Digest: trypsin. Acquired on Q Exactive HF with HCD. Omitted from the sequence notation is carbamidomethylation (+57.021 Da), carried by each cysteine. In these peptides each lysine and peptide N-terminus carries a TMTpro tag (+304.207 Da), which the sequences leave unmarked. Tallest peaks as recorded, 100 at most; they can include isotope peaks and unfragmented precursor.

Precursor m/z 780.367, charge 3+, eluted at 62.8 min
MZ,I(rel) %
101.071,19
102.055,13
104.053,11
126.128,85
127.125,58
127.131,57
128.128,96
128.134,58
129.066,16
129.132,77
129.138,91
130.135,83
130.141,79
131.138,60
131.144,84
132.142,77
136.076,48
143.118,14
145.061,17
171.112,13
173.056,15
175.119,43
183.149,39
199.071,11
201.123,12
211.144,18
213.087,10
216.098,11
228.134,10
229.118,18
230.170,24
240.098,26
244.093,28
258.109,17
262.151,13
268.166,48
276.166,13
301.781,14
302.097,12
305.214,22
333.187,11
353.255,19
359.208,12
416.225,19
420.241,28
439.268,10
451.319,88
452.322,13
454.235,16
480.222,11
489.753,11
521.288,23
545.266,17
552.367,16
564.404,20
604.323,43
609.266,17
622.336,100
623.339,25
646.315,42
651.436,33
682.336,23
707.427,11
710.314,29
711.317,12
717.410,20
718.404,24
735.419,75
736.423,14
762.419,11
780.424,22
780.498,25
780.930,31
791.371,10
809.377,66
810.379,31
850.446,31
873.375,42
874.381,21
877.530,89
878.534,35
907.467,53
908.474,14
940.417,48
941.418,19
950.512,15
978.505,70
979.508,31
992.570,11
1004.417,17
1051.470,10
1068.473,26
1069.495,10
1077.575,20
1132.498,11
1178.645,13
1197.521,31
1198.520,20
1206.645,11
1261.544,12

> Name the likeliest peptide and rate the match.
  DTTLNGGVEQM(+15.99)YTEM(+15.99)ASR [0.99]

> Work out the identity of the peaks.
101.07 [immonium Q], 102.06 [immonium E], 104.05 [immonium M], 126.13 [reporter ion], 127.13 [reporter ion], 127.13 [reporter ion], 128.13 [reporter ion], 128.13 [reporter ion], 129.13 [reporter ion], 129.14 [reporter ion], 130.14 [reporter ion], 130.14 [reporter ion], 131.14 [reporter ion], 131.14 [reporter ion], 132.14 [reporter ion], 136.08 [immonium Y], 175.12 [y1], 262.15 [y2], 305.21 [whole tag], 333.19 [y3], 416.23 [y4-CH4SO], 420.24 [b1], 480.22 [y4], 521.29 [b2], 545.27 [y5-CH4SO], 604.32 [b3-H2O], 609.27 [y5], 622.34 [b3], 623.34 [b3 isotope], 646.32 [y6-CH4SO], 707.43 [a4], 710.31 [y6], 711.32 [y6 isotope], 717.41 [b4-H2O], 735.42 [b4], 736.42 [b4 isotope], 809.38 [y7-CH4SO], 810.38 [y7-CH4SO isotope], 873.38 [y7], 874.38 [y7 isotope]

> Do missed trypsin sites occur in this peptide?
None were missed.

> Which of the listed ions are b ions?
b1, b2, b3 and b4.

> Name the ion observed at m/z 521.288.
m/z: 521.288 | Ion: b2 | Description: the first 2 residues (DT), charge 1+

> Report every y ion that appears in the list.
y1, y2, y3, y4, y5, y6 and y7.